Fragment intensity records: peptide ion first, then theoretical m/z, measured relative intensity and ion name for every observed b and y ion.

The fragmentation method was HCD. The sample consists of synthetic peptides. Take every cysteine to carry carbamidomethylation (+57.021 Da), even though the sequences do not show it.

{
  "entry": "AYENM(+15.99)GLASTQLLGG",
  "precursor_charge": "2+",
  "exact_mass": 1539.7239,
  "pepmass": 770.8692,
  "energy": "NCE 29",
  "mz": [133.061,235.108,246.145,359.229,478.193,625.229,795.334,866.371,953.403,1182.510,1295.594],
  "intensity": [0.27,0.88,0.83,0.22,0.20,0.32,0.90,0.83,0.27,1.00,0.52],
  "ion": ["y2","b2","y3","y4","b4","b5","b7","b8","b9","b11","b12"]
}

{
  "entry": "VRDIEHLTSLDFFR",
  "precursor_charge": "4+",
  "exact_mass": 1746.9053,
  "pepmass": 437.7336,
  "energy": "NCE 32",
  "mz": [175.119,235.132,256.177,322.187,371.204,375.698,432.240,469.256,482.764,484.288,499.769,526.280,582.822,584.283,613.330,640.336,697.367,750.389,863.473],
  "intensity": [0.34,0.09,0.02,0.73,0.07,1.00,0.38,0.81,0.32,0.04,0.01,0.39,0.02,0.58,0.38,0.11,0.01,0.42,0.06],
  "ion": ["y1","y3 2+","b2","y2","b3","b6 2+","b7 2+","y3","b8 2+","b4","y8 2+","b9 2+","b10 2+","y4","b5","b11 2+","y5","b6","b7"]
}

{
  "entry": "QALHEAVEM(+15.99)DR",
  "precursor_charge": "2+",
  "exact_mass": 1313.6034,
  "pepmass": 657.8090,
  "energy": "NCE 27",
  "mz": [175.119,200.103,313.187,437.181,450.246,501.719,558.261,566.224,579.289,593.780,650.326,665.292,736.329,749.394,865.372,1002.431,1115.515],
  "intensity": [0.29,0.24,0.35,0.12,0.18,1.00,0.59,0.29,0.18,0.18,0.12,0.29,0.76,0.12,0.88,0.65,0.24],
  "ion": ["y1","b2","b3","y3","b4","y8 2+","y9 2+","y4","b5","y10 2+","b6","y5","y6","b7","y7","y8","y9"]
}

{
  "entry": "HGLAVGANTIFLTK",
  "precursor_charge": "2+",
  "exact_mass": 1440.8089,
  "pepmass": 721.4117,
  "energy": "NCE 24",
  "mz": [195.088,248.160,308.172,379.209,478.277,964.546,1063.615,1134.652,1247.736,1304.757],
  "intensity": [0.67,0.33,0.67,0.67,1.00,1.00,0.67,0.67,0.33,0.33],
  "ion": ["b2","y2","b3","b4","b5","y9","y10","y11","y12","y13"]
}

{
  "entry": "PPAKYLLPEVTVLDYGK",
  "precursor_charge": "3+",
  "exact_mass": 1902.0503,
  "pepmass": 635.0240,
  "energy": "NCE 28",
  "mz": [147.113,204.134,266.150,335.700,367.198,392.242,394.245,440.768,447.750,482.225,505.289,554.824,557.308,560.798,595.309,605.348,617.340,654.882,670.392,694.377,768.937,783.476,795.425,894.493,903.506,1009.572,1023.536,1108.640,1120.589,1209.688,1233.672],
  "intensity": [0.04,0.07,0.01,0.04,0.31,0.26,0.16,0.09,0.01,0.15,0.23,0.23,0.05,1.00,0.41,0.12,0.06,0.04,0.16,0.32,0.07,0.76,0.69,0.38,0.14,0.15,0.20,0.07,0.58,0.01,0.02],
  "ion": ["y1","y2","b3","b6 2+","y3","b7 2+","b4","b8 2+","y8 2+","y4","b9 2+","b10 2+","b5","y10 2+","y5","b11 2+","y11 2+","b12 2+","b6","y6","b14 2+","b7","y7","y8","y16 2+","b9","y9","b10","y10","b11","y11"]
}

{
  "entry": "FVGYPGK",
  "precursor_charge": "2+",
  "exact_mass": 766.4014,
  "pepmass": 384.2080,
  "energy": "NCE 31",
  "mz": [147.113,204.134,247.144,301.187,304.166,464.250,521.272,620.340],
  "intensity": [0.08,0.10,0.05,1.00,0.02,0.03,0.25,0.08],
  "ion": ["y1","y2","b2","y3","b3","y4","y5","y6"]
}

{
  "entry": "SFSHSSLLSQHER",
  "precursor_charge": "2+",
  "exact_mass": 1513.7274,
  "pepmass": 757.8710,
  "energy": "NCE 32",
  "mz": [175.119,235.108,304.162,322.140,441.220,459.199,528.775,546.231,569.279,597.305,633.263,640.821,656.311,714.355,746.347,769.395,859.431,882.479,946.463,969.511,1056.543,1074.521,1193.602,1211.580,1280.634,1340.623],
  "intensity": [0.15,0.09,0.05,0.02,0.07,0.14,0.02,0.16,0.09,0.35,0.04,0.29,0.39,0.04,0.06,0.32,0.08,0.22,0.02,0.61,1.00,0.02,0.13,0.02,0.12,0.03],
  "ion": ["y1","b2","y2","b3","y3","b4","y9 2+","b5","y4","y10 2+","b6","y11 2+","y5","y12 2+","b7","y6","b8","y7","b9","y8","y9","b10","y10","b11","y11","b12"]
}

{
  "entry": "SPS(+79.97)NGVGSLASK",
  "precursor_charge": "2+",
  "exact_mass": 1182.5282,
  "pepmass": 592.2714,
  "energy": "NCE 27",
  "mz": [147.113,185.092,234.145,305.182,352.090,418.266,466.133,505.298,523.155,548.755,562.320,622.223,661.388,718.409,832.452,950.398,999.451],
  "intensity": [0.26,0.53,0.32,0.16,0.05,0.12,0.07,0.16,0.06,0.62,1.00,0.10,0.33,0.42,0.33,0.06,0.29],
  "ion": ["y1","b2","y2","y3","b3","y4","b4","y5","b5","y11 2+","y6","b6","y7","y8","y9","b10","y10"]
}

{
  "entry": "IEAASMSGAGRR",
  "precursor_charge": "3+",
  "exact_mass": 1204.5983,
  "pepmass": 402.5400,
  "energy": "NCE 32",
  "mz": [175.119,243.134,258.654,302.170,314.171,367.690,411.206,446.725,459.279,482.243,516.300,546.764,603.332,734.373,821.405,892.442],
  "intensity": [0.12,0.18,0.01,0.04,0.01,0.06,0.18,0.22,0.01,1.00,0.05,0.67,0.08,0.03,0.04,0.01],
  "ion": ["y1","b2","y5 2+","y6 2+","b3","y7 2+","y8 2+","y9 2+","y4","y10 2+","y5","y11 2+","y6","y7","y8","y9"]
}

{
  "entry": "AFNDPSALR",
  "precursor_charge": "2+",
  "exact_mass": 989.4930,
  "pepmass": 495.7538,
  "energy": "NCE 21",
  "mz": [175.119,219.113,272.166,288.203,333.156,359.240,386.701,446.272,448.183,460.235,543.325,658.352,703.305,772.395,816.389],
  "intensity": [0.06,0.54,0.04,0.04,0.13,0.02,0.12,0.05,0.31,0.17,0.91,0.30,0.01,1.00,0.02],
  "ion": ["y1","b2","y5 2+","y2","b3","y3","y7 2+","y4","b4","y8 2+","y5","y6","b7","y7","b8"]
}

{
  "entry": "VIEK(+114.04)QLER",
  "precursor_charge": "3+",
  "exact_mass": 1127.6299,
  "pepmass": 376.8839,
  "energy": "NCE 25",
  "mz": [175.119,209.126,213.160,273.156,292.674,304.162,342.202,356.703,394.225,417.246,458.746,477.766,515.288,545.304,584.340,712.399,787.442,916.485],
  "intensity": [0.34,0.03,0.48,0.01,0.04,0.59,0.05,0.03,0.35,1.00,0.50,0.01,0.73,0.82,0.03,0.03,0.25,0.13],
  "ion": ["y1","y3 2+","b2","y4 2+","b4 2+","y2","b3","b5 2+","y5 2+","y3","y6 2+","b7 2+","y7 2+","y4","b4","b5","y5","y6"]
}

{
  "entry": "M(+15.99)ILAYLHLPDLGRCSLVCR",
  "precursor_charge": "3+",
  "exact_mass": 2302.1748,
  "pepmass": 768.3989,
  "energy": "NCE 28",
  "mz": [175.119,261.127,374.211,445.248,560.789,608.311,666.829,721.395,723.371,791.901,848.443,858.454,929.974,965.493,971.538,1022.035,1078.577,1120.571,1183.618],
  "intensity": [0.08,0.32,0.32,0.16,0.68,0.12,0.44,0.04,0.32,0.88,0.60,0.08,0.68,1.00,0.08,0.96,0.08,0.04,0.08],
  "ion": ["y1","b2","b3","b4","y9 2+","b5","y11 2+","b6","y12 2+","y13 2+","y14 2+","b7","y15 2+","y16 2+","b8","y17 2+","y18 2+","y9","b10"]
}

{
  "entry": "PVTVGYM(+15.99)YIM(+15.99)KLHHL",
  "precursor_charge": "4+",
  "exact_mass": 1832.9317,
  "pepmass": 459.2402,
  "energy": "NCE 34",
  "mz": [132.102,136.078,197.128,269.161,298.176,324.203,397.245,397.721,406.220,454.266,519.304,535.794,609.312,617.329,647.399,719.354,794.434,907.518],
  "intensity": [0.12,1.00,0.15,0.32,0.13,0.01,0.03,0.06,0.13,0.20,0.05,0.11,0.06,0.08,0.07,0.02,0.10,0.02],
  "ion": ["y1","y3 3+","b2","y2","b3","y5 2+","b4","y6 2+","y3","b5","y4","y8 2+","y9 2+","b6","y5","y11 2+","y6","y7"]
}